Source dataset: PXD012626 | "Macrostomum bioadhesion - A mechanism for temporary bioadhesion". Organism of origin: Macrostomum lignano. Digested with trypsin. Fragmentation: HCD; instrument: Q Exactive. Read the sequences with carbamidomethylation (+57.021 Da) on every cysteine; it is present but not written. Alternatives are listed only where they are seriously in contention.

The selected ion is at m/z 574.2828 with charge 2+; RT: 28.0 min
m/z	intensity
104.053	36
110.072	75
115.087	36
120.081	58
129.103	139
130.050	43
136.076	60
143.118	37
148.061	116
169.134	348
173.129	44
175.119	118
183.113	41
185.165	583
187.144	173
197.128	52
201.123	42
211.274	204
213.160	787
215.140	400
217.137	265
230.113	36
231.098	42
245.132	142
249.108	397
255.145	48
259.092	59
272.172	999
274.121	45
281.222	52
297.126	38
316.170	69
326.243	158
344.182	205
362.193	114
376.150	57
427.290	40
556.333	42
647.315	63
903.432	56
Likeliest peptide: LMAANPYDPR [secure, 99%]
Molecular formula: C50H78N14O15S | Calculated mass: 1146.5492 Da | Mass error: +1.6 ppm | Explained intensity: 31% | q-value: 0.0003 | Observed mass: 1146.551 Da
Fragment annotation: 104.05 (imm. M), 136.08 (imm. Y), 175.12 (y1), 217.14 (a2), 245.13 (b2), 255.15 (y2-NH3), 272.17 (y2), 274.12 (int. MAA), 316.17 (b3), 376.15 (int. PYD), 647.32 (y5), 903.43 (y8)